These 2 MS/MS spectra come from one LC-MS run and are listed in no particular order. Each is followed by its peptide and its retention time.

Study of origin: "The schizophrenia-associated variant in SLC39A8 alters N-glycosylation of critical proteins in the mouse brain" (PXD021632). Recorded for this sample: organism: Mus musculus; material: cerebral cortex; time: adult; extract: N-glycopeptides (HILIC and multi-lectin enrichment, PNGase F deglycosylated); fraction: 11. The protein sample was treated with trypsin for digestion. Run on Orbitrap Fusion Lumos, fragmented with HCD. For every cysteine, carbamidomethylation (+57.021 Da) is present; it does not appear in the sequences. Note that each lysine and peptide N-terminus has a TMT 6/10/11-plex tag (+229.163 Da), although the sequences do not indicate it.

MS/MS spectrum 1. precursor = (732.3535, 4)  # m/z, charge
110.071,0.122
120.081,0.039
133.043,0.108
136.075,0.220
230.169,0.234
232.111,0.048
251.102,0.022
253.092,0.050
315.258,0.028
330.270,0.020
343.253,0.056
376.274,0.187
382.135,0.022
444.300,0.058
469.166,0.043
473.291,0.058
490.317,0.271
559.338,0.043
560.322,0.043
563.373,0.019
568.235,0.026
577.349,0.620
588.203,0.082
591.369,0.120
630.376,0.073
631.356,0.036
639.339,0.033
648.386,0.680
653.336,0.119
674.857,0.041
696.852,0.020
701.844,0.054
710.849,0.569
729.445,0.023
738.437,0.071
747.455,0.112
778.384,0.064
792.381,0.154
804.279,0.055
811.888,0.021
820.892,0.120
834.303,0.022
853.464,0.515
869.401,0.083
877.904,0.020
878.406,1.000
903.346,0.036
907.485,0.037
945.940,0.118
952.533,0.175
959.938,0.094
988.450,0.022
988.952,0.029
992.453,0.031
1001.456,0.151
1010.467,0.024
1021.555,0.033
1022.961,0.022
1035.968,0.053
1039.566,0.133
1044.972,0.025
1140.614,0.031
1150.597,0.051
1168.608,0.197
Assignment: LTFFN[Deamidated]VSEHDYGN[Deamidated]YTCVASNK
How sure: firm
What each peak is:
110.071,0.122 (imm H)
120.081,0.039 (imm F)
133.043,0.108 (imm C(cam))
136.075,0.220 (imm Y)
230.169,0.234 (tag ion)
232.111,0.048 (unassigned)
251.102,0.022 (unassigned)
253.092,0.050 (int. HD)
315.258,0.028 (a1)
330.270,0.020 (unassigned)
343.253,0.056 (b1)
376.274,0.187 (y1)
382.135,0.022 (int. EHD)
444.300,0.058 (b2)
469.166,0.043 (int. SEHD)
473.291,0.058 (y2-NH3)
490.317,0.271 (y2)
559.338,0.043 (y3-H2O)
560.322,0.043 (y3-NH3)
563.373,0.019 (a3)
568.235,0.026 (unassigned)
577.349,0.620 (y3)
588.203,0.082 (unassigned)
591.369,0.120 (b3)
630.376,0.073 (y4-H2O)
631.356,0.036 (y4-NH3)
639.339,0.033 (unassigned)
648.386,0.680 (y4)
653.336,0.119 (b9^2+)
674.857,0.041 (unassigned)
696.852,0.020 (unassigned)
701.844,0.054 (b10-H2O^2+)
710.849,0.569 (b10^2+)
729.445,0.023 (y5-H2O)
738.437,0.071 (b4)
747.455,0.112 (y5)
778.384,0.064 (unassigned)
792.381,0.154 (b11^2+)
804.279,0.055 (unassigned)
811.888,0.021 (b12-H2O^2+)
820.892,0.120 (b12^2+)
834.303,0.022 (unassigned)
853.464,0.515 (b5)
869.401,0.083 (b13-H2O^2+)
877.904,0.020 (unassigned)
878.406,1.000 (b13^2+)
903.346,0.036 (unassigned)
907.485,0.037 (y6)
945.940,0.118 (unassigned)
952.533,0.175 (b6)
959.938,0.094 (b14^2+)
988.450,0.022 (unassigned)
988.952,0.029 (unassigned)
992.453,0.031 (unassigned)
1001.456,0.151 (b15-H2O^2+)
1010.467,0.024 (b15^2+)
1021.555,0.033 (b7-H2O)
1022.961,0.022 (unassigned)
1035.968,0.053 (unassigned)
1039.566,0.133 (b7)
1044.972,0.025 (unassigned)
1140.614,0.031 (a8)
1150.597,0.051 (b8-H2O)
1168.608,0.197 (b8)
Elution time: 54.1 minutes

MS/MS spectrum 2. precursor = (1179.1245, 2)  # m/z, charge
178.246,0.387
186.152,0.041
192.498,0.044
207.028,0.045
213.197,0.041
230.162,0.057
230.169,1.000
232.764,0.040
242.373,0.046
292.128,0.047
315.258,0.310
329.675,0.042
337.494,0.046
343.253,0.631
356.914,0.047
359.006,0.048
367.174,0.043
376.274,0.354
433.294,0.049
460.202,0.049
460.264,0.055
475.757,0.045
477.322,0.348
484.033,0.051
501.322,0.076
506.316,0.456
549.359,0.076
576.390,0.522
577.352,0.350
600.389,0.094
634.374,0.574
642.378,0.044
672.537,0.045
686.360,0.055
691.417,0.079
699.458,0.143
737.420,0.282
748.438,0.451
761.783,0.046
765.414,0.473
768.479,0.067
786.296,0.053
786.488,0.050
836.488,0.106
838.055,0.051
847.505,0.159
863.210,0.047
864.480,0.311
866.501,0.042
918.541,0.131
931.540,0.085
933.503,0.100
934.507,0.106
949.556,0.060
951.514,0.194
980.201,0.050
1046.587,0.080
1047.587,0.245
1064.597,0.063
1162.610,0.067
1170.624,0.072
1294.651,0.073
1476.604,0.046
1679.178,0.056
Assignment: IYAGMVSLMDEAVGN[Deamidated]VTK
How sure: firm
What each peak is:
178.246,0.387 (unassigned)
186.152,0.041 (unassigned)
192.498,0.044 (unassigned)
207.028,0.045 (unassigned)
213.197,0.041 (unassigned)
230.162,0.057 (unassigned)
230.169,1.000 (tag ion)
232.764,0.040 (unassigned)
242.373,0.046 (unassigned)
292.128,0.047 (int. YAG)
315.258,0.310 (a1)
329.675,0.042 (unassigned)
337.494,0.046 (unassigned)
343.253,0.631 (b1)
356.914,0.047 (unassigned)
359.006,0.048 (unassigned)
367.174,0.043 (unassigned)
376.274,0.354 (y1)
433.294,0.049 (unassigned)
460.202,0.049 (unassigned)
460.264,0.055 (unassigned)
475.757,0.045 (unassigned)
477.322,0.348 (y2)
484.033,0.051 (unassigned)
501.322,0.076 (unassigned)
506.316,0.456 (b2)
549.359,0.076 (a3)
576.390,0.522 (y3)
577.352,0.350 (b3)
600.389,0.094 (unassigned)
634.374,0.574 (b4)
642.378,0.044 (unassigned)
672.537,0.045 (unassigned)
686.360,0.055 (unassigned)
691.417,0.079 (y4)
699.458,0.143 (unassigned)
737.420,0.282 (a5)
748.438,0.451 (y5)
761.783,0.046 (unassigned)
765.414,0.473 (b5)
768.479,0.067 (unassigned)
786.296,0.053 (unassigned)
786.488,0.050 (unassigned)
836.488,0.106 (a6)
838.055,0.051 (unassigned)
847.505,0.159 (y6)
863.210,0.047 (unassigned)
864.480,0.311 (b6)
866.501,0.042 (unassigned)
918.541,0.131 (y7)
931.540,0.085 (unassigned)
933.503,0.100 (b7-H2O)
934.507,0.106 (b7-H2O M+1)
949.556,0.060 (unassigned)
951.514,0.194 (b7)
980.201,0.050 (unassigned)
1046.587,0.080 (b8-H2O)
1047.587,0.245 (y8)
1064.597,0.063 (b8)
1162.610,0.067 (y9)
1170.624,0.072 (unassigned)
1294.651,0.073 (unassigned)
1476.604,0.046 (unassigned)
1679.178,0.056 (unassigned)
Elution time: 67.4 minutes